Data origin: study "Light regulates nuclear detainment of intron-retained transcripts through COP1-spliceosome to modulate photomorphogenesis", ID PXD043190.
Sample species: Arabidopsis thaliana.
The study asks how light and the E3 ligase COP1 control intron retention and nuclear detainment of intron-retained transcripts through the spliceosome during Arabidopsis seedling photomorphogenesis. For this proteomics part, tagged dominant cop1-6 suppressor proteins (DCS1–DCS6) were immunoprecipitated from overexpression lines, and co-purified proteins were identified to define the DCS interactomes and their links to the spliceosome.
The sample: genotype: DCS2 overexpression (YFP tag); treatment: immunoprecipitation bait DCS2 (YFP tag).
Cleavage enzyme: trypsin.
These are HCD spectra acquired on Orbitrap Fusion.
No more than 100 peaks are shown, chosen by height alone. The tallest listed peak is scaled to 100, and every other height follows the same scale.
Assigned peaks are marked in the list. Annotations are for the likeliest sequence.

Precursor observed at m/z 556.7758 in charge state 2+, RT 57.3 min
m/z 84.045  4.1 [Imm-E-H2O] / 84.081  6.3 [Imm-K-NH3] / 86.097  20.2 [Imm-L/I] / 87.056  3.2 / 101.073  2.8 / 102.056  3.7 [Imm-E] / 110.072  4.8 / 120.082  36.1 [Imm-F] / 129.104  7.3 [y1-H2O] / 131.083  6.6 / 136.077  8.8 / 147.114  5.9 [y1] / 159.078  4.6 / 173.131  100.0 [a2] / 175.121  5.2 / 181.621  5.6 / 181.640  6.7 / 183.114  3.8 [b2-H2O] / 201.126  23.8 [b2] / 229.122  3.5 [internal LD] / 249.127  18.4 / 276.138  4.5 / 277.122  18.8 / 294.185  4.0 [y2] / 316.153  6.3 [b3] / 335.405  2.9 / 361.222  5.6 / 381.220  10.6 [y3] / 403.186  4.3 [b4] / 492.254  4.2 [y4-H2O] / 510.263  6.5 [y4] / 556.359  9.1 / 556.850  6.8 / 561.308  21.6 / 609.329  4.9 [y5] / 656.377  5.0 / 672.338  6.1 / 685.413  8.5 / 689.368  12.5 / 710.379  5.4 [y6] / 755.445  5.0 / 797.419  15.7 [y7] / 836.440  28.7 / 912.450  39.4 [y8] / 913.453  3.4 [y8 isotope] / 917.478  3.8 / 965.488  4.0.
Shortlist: {"SLDSTVESFK": "99%"}
Monoisotopic mass: 1111.5397 Da
Precursor mass error: -2.4 ppm
Share of listed intensity explained: 60%
Bond coverage: 8 of 9
Measured neutral mass: 1111.537 Da